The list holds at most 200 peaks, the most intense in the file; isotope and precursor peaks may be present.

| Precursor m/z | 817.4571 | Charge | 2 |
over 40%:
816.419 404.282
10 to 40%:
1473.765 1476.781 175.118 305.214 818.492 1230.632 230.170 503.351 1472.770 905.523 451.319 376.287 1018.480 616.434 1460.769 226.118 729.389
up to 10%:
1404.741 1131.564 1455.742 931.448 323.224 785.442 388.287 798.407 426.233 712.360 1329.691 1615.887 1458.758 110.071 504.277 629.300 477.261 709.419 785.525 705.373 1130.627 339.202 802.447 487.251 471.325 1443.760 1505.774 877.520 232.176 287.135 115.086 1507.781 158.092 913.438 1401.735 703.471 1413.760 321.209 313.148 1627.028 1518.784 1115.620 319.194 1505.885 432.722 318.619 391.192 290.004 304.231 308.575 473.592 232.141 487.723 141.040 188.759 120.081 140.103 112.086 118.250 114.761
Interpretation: [TMTpro]-VVLSDSPQLSER (prob. 99%)
Mods: a TMTpro tag on the N-terminus; Theoretical neutral mass: 1632.9007 Da; Explained intensity: 41%; Residues whose order the peaks leave open: D5-S6, P7-Q8, S10-E11
Interpreted peaks: 175.118 = y(1) | 391.192 = y(3) | 504.277 = y(4) | 729.389 = y(6) | 931.448 = y(8) | 1018.480 = y(9) | 1131.564 = y(10) | 1230.632 = y(11) | 404.282 = b(1) | 503.351 = b(2) | 616.434 = b(3) | 703.471 = b(4) | 905.523 = b(6) | 1130.627 = b(8) | 158.092 = y(1)-NH3 | 287.135 = y(2)-NH3 | 487.251 = y(4)-NH3 | 712.360 = y(6)-NH3 | 798.407 = y(7)-H2O | 913.438 = y(8)-H2O | 376.287 = a(1) | 226.118 = int(PQ) | 313.148 = int(SPQ) | 339.202 = int(PQL) | 426.233 = int(SPQL) | 112.086 = imm R-NH3 | 305.214 = tag ion

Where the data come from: Origin (species): Mus musculus. Recorded for this sample: strain: C57BL/6J; genotype: wild type; mixed in run: ages 6, 15, 24 and 30 months. Peptides were generated by digestion with trypsin. Instrument of acquisition: Orbitrap Fusion Lumos.